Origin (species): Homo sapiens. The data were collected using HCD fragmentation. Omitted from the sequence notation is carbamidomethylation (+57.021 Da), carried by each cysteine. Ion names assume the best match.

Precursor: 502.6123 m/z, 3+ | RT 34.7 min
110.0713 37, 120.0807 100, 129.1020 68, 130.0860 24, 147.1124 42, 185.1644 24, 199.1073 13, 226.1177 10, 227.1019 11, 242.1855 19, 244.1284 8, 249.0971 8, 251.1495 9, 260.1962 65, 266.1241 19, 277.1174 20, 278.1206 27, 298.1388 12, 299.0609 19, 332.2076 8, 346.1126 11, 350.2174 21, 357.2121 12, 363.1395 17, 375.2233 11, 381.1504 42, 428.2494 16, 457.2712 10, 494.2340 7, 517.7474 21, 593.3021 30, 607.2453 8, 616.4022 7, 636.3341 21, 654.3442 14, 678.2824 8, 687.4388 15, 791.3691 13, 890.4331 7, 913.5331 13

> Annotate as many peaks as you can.
129.1020 (y1-H2O), 260.1962 (y2), 147.1124 (y1), 381.1504 (HQD internal), 110.0713 (immonium H), 593.3021 (b5), 185.1644 (a2), 130.0860 (y1-NH3), 350.2174 (b3), 242.1855 (y2-H2O), 428.2494 (ALKD internal), 687.4388 (y6), 654.3442 (PEALKD internal), 913.5331 (y8), 357.2121 (y3-H2O), 298.1388 (PEA internal), 375.2233 (y3), 457.2712 (y8^2), 332.2076 (b3-H2O), 616.4022 (y5), 890.4331 (b8), 494.2340 (IHQD internal)

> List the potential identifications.
VIHQDPEALKDIK
Reliability: 0.99

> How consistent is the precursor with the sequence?
Referenced to the computed m/z of 502.6156, the error is -6.5 ppm.